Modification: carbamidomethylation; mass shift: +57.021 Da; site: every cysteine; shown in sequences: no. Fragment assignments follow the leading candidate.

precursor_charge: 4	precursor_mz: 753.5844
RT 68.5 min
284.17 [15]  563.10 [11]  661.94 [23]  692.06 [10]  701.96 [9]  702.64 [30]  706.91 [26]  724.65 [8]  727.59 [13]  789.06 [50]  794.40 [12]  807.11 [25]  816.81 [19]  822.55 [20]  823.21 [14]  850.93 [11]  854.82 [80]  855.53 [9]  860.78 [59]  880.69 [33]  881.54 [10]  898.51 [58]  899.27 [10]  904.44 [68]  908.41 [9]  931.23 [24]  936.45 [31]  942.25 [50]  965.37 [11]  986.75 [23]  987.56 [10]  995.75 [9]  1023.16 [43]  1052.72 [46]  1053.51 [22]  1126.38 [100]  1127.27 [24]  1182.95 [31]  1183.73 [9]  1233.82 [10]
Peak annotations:
- 807.11: y13++
- 880.69: y14++
- 931.23: y15++
- 995.75: y16++
- 1052.72: y17++
- 1126.38: y18++
- 1182.95: y19++
- 789.06: y19+++
- 822.55: y20+++
- 904.44: y22+++
- 942.25: y23+++
- 908.41: b8
- 1023.16: b18++
- 284.17: b3-H2O
- 563.10: y4 or y9++
Potential peptides:
1. STLMNTLFNT(fo)TFETEEASHHEECVR | 0.30
2. STLMNT(fo)LFNTTFETEEASHHEECVR | 0.15
3. STLMNTLFNTT(fo)FETEEASHHEECVR | 0.15
4. (fo)-STLMNTLFNTTFETEEASHHEECVR | 0.15
Same sequence; the site is what is uncertain.

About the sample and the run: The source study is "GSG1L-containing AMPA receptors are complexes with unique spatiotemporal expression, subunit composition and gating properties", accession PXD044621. Material from Rattus norvegicus was analysed. Sample details: material: brain membranes; extract: affinity purified protein complexes, in-gel tryptic digest. The peptides come from proteins digested with trypsin. Instrument | LTQ Orbitrap Elite. Fragment m/z values are accurate only to about 0.5.